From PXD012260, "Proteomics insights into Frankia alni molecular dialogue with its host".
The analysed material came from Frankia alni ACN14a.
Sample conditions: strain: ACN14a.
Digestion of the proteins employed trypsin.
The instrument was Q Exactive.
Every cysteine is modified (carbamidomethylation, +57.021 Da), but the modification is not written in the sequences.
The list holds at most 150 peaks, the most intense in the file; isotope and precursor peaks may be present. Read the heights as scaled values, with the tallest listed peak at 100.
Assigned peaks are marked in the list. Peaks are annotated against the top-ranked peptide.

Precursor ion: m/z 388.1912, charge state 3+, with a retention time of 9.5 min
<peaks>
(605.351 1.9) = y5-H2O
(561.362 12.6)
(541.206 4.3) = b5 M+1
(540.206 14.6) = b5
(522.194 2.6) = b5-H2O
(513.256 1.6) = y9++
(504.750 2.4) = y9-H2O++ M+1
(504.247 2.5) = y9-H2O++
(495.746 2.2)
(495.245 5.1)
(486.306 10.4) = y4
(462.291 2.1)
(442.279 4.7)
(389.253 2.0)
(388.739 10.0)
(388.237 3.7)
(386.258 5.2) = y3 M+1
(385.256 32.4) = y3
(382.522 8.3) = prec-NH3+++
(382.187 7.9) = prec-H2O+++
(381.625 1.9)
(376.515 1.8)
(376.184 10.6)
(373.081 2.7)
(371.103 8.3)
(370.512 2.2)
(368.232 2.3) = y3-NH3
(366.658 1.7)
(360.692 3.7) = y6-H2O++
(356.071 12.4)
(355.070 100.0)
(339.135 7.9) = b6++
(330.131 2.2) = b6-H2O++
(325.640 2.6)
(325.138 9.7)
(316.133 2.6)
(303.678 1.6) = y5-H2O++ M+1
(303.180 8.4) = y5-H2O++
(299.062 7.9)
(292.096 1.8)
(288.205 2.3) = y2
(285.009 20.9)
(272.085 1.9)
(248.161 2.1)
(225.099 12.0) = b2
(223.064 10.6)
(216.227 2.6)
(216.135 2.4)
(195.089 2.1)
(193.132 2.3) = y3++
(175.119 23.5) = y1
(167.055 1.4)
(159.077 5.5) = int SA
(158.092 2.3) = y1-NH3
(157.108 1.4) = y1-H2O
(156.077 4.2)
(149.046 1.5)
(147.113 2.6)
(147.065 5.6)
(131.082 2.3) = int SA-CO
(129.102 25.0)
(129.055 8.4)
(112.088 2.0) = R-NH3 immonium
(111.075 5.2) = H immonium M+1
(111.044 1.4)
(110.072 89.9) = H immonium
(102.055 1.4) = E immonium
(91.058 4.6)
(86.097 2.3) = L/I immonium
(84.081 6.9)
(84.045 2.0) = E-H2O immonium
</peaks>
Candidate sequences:
1. HSAEDHTPLR	firm
Molecular formula: C48H75N17O17
Error: -0.8 ppm
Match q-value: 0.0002
Protein match: 2-oxoglutarate dehydrogenase, E1 component (SucA) (sucA, Q0RD67)
Species: Frankia alni